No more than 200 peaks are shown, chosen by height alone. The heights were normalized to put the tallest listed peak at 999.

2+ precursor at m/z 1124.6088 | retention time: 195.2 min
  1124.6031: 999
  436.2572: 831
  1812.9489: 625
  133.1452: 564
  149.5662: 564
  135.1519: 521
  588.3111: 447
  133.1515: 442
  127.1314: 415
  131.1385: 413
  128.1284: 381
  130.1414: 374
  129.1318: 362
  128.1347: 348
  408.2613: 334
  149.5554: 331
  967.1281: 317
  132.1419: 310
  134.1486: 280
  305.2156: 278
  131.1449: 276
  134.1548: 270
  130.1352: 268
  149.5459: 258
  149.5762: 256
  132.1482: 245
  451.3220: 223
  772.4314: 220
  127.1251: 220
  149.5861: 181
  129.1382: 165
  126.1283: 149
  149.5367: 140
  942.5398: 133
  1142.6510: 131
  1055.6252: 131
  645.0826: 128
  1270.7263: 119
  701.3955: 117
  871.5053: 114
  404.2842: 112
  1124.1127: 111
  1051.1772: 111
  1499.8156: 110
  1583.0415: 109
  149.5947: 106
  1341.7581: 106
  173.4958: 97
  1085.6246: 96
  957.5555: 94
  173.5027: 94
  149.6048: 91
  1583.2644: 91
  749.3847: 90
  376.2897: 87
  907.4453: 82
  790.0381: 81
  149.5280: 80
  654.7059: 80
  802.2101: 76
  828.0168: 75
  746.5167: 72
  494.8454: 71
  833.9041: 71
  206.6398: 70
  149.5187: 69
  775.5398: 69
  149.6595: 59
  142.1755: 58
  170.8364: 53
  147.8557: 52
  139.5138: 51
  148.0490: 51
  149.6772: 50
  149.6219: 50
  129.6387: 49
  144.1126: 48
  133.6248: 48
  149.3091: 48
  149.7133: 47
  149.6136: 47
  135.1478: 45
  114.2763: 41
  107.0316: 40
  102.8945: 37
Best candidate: [+304.2071]-MPSESAAQSLAVALPSQTR
Probability: 0.90
PTMs: a TMTpro tag on the N-terminus
Formula: C89[13C]7H163N25[15N]2O32S
Theoretical neutral mass: 2247.1854 Da
Precursor mass error: +7.9 ppm
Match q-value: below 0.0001
Source protein: Pleiotropic regulator 1 (Plrg1, Q922V4)
Residues: 117-135
Neutral mass: 2247.203 Da
Fragment annotation: tag reporter = 126.1283 | tag reporter = 127.1251 | tag reporter = 127.1314 | tag reporter = 128.1284 | tag reporter = 128.1347 | tag reporter = 129.1318 | tag reporter = 129.1382 | tag reporter = 130.1352 | tag reporter = 130.1414 | tag reporter = 131.1385 | tag reporter = 131.1449 | tag reporter = 132.1419 | tag reporter = 132.1482 | tag reporter = 133.1452 | tag reporter = 133.1515 | tag reporter = 134.1486 | tag reporter = 134.1548 | tag reporter = 135.1478 | tag reporter = 135.1519 | whole tag = 305.2156 | a1 = 408.2613 | b1 = 436.2572 | y5 = 588.3111 | y6 = 701.3955 | b4 = 749.3847 | y7 = 772.4314 | y8 = 871.5053 | b6 = 907.4453 | y9 = 942.5398 | y10 = 1055.6252 | precursor^2+ = 1124.6031 | y11 = 1142.6510 | y12 = 1270.7263 | y13 = 1341.7581 | y15 = 1499.8156 | y18 = 1812.9489

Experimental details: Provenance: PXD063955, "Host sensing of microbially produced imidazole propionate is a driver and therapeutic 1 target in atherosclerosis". The sample was obtained from Mus musculus. Proteolysis: trypsin. Tandem mass spectra were obtained on Orbitrap Fusion by means of HCD fragmentation.